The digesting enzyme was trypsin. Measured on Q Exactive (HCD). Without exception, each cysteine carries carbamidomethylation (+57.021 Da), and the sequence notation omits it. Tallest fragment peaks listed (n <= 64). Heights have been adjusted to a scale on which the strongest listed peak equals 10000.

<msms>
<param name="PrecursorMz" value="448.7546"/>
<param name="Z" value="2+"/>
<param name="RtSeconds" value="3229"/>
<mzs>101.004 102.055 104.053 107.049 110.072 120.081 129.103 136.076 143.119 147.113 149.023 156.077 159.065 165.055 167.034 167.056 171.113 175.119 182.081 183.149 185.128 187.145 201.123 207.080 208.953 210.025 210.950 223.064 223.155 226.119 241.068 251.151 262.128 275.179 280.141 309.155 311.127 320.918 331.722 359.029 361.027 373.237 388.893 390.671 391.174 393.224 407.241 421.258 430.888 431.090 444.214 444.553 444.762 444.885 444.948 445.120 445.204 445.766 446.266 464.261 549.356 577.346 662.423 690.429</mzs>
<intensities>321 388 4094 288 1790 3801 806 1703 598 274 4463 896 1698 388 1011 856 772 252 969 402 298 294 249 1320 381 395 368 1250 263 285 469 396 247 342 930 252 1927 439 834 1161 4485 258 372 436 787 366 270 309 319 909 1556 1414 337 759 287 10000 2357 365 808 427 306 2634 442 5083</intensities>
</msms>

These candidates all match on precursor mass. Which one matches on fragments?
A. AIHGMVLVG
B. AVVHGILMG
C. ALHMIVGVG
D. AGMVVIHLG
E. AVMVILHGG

Candidate B, AVVHGILMG.

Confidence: probable
What each peak is:
mz,ion
104.053,imm(M)
110.072,imm(H)
143.119,a2
171.113,b2
207.080,y2
393.224,int VVHG
407.241,b4
421.258,int HGIL
464.261,b5
577.346,b6
690.429,b7